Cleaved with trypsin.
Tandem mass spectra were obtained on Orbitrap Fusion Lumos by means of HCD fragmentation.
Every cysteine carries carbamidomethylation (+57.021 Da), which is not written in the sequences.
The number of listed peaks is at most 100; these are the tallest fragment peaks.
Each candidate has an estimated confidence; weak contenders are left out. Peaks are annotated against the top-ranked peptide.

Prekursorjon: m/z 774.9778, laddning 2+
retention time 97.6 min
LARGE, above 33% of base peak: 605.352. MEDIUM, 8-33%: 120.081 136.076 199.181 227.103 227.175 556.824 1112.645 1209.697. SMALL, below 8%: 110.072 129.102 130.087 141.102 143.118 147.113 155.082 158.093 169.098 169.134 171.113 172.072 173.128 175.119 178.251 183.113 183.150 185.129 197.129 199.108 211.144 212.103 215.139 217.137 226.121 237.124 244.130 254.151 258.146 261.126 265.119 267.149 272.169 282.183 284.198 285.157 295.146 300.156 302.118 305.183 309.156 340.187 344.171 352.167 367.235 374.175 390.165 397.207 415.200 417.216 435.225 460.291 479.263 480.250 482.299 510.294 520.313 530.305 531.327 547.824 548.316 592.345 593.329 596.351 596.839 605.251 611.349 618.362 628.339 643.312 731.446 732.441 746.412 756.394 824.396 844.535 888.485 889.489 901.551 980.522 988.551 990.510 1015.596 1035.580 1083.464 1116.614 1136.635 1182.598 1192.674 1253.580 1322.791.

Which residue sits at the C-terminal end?
R, that is, arginine.

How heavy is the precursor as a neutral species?
1547.941 Da, which is the difference m/z − 1.00728 multiplied by 2.

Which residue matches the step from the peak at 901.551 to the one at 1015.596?
Gap of 114.045 observed, consistent with residue mass 114.043 for asparagine (N).

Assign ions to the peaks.
175.119 is y1 +R | 460.291 is y4 +ATL | 531.327 is y5 +A | 618.362 is y6 +S | 731.446 is y7 +L | 844.535 is y8 +L | 901.551 is y9 +G | 1015.596 is y10 +N | 1112.645 is y11 +P | 556.824 is y11++ | 1209.697 is y12 +P | 605.352 is y12++ | 1322.791 is y13 +L | 227.175 is b2 +IL | 158.093 is y1-NH3 | 547.824 is y11-H2O++ | 548.316 is y11-NH3++ | 1192.674 is y12-NH3 | 596.351 is y12-H2O++ | 596.839 is y12-NH3++ | 199.181 is a2 | 143.118 is internal-GL-CO | 171.113 is internal-GL | 172.072 is internal-NG | 183.150 is internal-LP-CO | 197.129 is internal-TL-H2O | 211.144 is internal-LP | 212.103 is internal-PN | 215.139 is internal-TL | 226.121 is internal-AAT-H2O | 244.130 is internal-AAT | 284.198 is internal-GLL | 285.157 is internal-NGL | 309.156 is internal-PPN | 479.263 is internal-PPNGL | 592.345 is internal-PPNGLL

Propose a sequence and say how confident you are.
* ILLPPNGLLSAATLR (0.99)